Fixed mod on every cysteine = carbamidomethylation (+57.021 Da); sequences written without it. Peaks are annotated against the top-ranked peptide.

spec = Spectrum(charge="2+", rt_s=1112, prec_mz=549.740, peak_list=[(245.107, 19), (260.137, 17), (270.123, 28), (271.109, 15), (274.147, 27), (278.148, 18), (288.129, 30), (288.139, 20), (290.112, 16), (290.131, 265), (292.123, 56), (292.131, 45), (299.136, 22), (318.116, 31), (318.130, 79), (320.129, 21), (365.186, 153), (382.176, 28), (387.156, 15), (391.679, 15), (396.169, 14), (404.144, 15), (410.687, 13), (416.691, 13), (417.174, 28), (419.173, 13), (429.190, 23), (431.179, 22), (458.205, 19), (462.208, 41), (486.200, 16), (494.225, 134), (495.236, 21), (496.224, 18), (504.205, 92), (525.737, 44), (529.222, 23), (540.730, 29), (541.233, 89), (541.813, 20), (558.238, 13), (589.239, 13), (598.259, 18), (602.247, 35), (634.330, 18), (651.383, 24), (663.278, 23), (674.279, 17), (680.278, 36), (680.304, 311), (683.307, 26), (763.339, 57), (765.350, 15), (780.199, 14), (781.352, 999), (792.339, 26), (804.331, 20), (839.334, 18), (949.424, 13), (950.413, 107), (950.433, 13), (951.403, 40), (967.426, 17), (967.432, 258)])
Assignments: y2 +MK (278.148), y3 +S (365.186), y4 +E (494.225), y5 +W (680.304), y6 +T (781.352), y7 +W (967.432), b2 +MW (318.130), b3 +T (419.173), y5-NH3 (663.278), y6-H2O (763.339), y6-H2O²⁺ (382.176), y7-H2O (949.424), y7-NH3 (950.413), a2 (290.131), p-H2O²⁺ (540.730), int. TWE (417.174), int. TWES (504.205), y7-H2O M+1 (950.433)
Sequence: MWTWESMK
Match probability: 99%
Elemental formula: C50H71N11O13S2
Calculated mass: 1097.4674 Da
Share of listed intensity explained: 70%
Cleavages seen: 6 of 7
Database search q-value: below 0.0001
Precursor neutral mass: 1097.465 Da
Order not shown by the fragments: M7-K8

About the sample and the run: Sample species: Saccharomyces cerevisiae. Sample conditions: strain: BY4741; material: isolated vacuoles; genotype: vps35 deletion; time: stationary phase. Protease for the digest: trypsin. Instrument of acquisition: timsTOF Pro.